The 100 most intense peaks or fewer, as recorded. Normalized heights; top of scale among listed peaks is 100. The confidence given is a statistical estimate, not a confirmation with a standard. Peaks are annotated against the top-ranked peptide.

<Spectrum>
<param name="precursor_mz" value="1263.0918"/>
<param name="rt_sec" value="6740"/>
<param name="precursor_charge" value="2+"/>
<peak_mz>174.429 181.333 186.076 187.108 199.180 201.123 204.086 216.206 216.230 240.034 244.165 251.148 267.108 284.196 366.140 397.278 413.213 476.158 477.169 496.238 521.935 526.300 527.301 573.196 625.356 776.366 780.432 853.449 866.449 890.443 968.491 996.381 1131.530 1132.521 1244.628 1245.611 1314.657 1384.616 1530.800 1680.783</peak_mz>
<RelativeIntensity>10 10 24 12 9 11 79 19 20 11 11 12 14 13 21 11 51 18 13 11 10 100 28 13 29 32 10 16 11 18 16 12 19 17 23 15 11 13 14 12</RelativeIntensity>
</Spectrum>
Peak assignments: y4 526.300, y3 413.213, y6 776.366, y5 625.356, y4 iso1 527.301, y10 1244.628, y9 1131.530, b4 476.158, internal PC(+57.02)AED 573.196, b8 996.381
Leading candidate: M(+15.99)PC(+57.02)AEDYLSVVLNQLC(+47.98)VLHEK [unlikely]
Measured neutral mass: 2524.169 Da

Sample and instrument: Origin (species): Homo sapiens. Sample details: material: wound fluid; clinical group: fingertip amputation wound; treatment: silicone finger cap. Digestion was done with trypsin. Source instrument: Q Exactive HF.